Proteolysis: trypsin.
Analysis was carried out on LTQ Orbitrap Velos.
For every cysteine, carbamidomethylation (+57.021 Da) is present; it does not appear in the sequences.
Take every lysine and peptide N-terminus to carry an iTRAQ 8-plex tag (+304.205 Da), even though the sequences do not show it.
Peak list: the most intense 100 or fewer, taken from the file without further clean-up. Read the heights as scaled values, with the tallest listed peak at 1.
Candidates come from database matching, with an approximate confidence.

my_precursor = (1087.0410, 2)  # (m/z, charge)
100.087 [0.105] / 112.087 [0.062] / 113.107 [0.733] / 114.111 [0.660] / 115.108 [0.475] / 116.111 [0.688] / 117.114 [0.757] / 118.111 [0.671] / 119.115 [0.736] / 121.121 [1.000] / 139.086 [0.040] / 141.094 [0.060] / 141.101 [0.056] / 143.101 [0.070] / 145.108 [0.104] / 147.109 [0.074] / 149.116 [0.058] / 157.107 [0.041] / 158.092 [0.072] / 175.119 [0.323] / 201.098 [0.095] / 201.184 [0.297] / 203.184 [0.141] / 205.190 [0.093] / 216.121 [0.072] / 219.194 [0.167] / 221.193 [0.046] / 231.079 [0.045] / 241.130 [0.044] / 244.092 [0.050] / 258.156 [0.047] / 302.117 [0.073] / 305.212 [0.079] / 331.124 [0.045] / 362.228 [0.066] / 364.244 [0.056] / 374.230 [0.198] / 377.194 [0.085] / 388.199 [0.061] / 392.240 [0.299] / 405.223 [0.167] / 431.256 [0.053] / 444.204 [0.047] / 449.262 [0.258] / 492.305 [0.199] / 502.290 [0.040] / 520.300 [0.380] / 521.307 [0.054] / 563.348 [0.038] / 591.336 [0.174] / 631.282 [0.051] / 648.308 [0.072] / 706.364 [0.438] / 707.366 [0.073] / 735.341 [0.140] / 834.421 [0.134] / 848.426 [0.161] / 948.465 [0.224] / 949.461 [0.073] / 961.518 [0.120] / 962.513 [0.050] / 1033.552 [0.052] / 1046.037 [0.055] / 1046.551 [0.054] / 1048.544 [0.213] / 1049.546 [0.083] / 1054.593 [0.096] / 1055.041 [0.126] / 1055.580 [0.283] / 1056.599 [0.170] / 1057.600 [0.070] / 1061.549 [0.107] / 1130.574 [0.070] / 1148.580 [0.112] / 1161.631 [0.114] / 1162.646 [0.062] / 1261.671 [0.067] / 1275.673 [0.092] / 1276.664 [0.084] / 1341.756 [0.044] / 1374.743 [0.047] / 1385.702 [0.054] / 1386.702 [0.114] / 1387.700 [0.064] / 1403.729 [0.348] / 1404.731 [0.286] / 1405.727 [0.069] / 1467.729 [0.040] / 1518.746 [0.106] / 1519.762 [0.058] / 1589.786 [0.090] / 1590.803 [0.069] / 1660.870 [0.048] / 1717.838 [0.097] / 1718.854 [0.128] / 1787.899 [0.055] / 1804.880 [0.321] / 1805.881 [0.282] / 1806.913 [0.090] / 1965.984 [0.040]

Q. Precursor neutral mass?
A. 2172.067 Da, from (m/z − 1.00728) × 2.

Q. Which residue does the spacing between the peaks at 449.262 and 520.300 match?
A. The two peaks differ by 71.038; this matches alanine (A), residue mass 71.037.

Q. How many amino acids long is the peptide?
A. It has 17 residues.

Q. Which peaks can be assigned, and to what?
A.
175.119 y1
1467.729 y12
392.240 b1
449.262 b2
520.300 b3
591.336 b4
706.364 b5
834.421 b6
948.465 b7
1061.549 b8
1148.580 b9
1261.671 b10
1374.743 b11
157.107 y1-H2O
158.092 y1-NH3
258.156 y2-CH4SO
405.223 y3-CH4SO
648.308 y5-CH4SO
735.341 y6-CH4SO
848.426 y7-CH4SO
1048.544 y9-CH4SO
1403.729 y12-CH4SO
1518.746 y13-CH4SO
1589.786 y14-CH4SO
1717.838 y16-CH4SO
431.256 b2-H2O
502.290 b3-H2O
1130.574 b9-H2O
364.244 a1
492.305 a3
1033.552 a8
1055.041 p-CH4SO++
331.124 internal SNE
444.204 internal LSNE
112.087 immonium R-NH3
305.212 cleaved tag
113.107 reporter
114.111 reporter
115.108 reporter
116.111 reporter
117.114 reporter
118.111 reporter
119.115 reporter
121.121 reporter
521.307 b3 13C
707.366 b5 13C
949.461 b7 13C
1049.546 y9-CH4SO 13C
1404.731 y12-CH4SO 13C
1405.727 y12-CH4SO 13C2
1519.762 y13-CH4SO 13C
1590.803 y14-CH4SO 13C
1718.854 y16-CH4SO 13C

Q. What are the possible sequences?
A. SGAADQNLSLLSNEFM(ox)R (confidence 0.99)

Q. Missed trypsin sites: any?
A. No missed cleavages.